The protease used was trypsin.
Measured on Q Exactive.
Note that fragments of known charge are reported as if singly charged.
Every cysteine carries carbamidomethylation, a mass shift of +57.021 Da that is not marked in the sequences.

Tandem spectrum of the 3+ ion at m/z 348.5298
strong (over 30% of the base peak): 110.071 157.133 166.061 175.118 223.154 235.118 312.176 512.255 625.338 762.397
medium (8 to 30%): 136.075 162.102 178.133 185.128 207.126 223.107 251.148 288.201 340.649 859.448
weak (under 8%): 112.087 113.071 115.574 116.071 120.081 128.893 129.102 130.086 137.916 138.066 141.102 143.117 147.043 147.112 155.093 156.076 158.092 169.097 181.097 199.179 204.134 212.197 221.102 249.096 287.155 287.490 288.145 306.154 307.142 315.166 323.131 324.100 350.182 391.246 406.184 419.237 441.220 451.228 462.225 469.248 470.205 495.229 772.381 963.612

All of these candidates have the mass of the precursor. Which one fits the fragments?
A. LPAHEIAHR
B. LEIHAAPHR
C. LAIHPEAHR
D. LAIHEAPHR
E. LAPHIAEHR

Best fit: E
Matching the b and y ions to the spectrum gives 5 for A, 2 for B, 5 for C, 4 for D and 9 for E.

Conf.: almost certain, 99%
Annotation: imm H 110.071, imm R-NH3 112.087, int. AP-CO 141.102, a2 157.133, y1-NH3 158.092, int. AP 169.097, y1 175.118, b2 185.128, int. HI-CO 223.154, int. PH 235.118, int. HI 251.148, y7+++ 287.155, y7+++ 13C 287.490, int. APH 306.154, y2 312.176, a4 391.246, b4 419.237, y3 441.220, int. HIAE 451.228, y4-NH3 495.229, y4 512.255, y5 625.338, y6 762.397, y7 859.448